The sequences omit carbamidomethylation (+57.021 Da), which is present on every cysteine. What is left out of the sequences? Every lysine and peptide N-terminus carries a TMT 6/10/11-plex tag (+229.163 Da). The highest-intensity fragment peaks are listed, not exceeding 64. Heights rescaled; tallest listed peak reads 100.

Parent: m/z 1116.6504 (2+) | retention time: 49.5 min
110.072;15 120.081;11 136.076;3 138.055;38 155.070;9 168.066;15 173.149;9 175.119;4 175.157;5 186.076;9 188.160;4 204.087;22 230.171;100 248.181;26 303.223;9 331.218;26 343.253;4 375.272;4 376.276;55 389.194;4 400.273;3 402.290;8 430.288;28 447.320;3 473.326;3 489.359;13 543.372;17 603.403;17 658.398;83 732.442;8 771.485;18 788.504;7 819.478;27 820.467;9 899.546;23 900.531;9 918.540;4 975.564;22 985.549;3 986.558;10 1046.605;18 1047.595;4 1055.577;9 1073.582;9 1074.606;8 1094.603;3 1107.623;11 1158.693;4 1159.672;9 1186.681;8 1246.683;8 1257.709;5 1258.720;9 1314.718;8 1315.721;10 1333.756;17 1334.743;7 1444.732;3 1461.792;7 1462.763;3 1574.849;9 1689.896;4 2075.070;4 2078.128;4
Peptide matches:
1) TVLDLQSSLAGVSENLK (prob. 99%)
PTMs: only the fixed ones; Theoretical neutral mass: 2231.2779 Da; Error: +3.8 ppm; Explained intensity: 67%; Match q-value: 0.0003; Taxon: Homo sapiens; Precursor neutral mass: 2231.286 Da; Residues whose order the peaks leave open: none
Peak annotations: 230.171 [intact tag], 303.223 [a1], 331.218 [b1], 376.276 [y1], 402.290 [a2], 430.288 [b2], 489.359 [y2], 543.372 [b3], 603.403 [y3], 658.398 [b4], 732.442 [y4], 771.485 [b5], 819.478 [y5], 899.546 [b6], 900.531 [y6-18], 918.540 [y6], 975.564 [y7], 986.558 [b7], 1046.605 [y8], 1055.577 [b8-18], 1107.623 [prec-18^2], 1158.693 [a9], 1159.672 [y9], 1186.681 [b9], 1257.709 [b10], 1315.721 [y11-18], 1333.756 [y11], 1461.792 [y12], 1689.896 [y14]

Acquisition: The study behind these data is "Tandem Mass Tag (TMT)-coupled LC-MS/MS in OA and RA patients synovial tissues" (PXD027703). Species: Homo sapiens. Synovial tissue lysed in SDT buffer (SDS, Tris, DTT), trypsin digestion, TMT labelling, high pH reversed-phase fractionation into fractions, LC-MS/MS on Q Exactive. Experimental condition: run type: fraction series; material: synovial tissue; mixed groups: rheumatoid arthritis pools and osteoarthritis pools; extract: high pH reversed-phase peptide fraction. Proteins were proteolysed with trypsin. Acquisition: HCD on Q Exactive.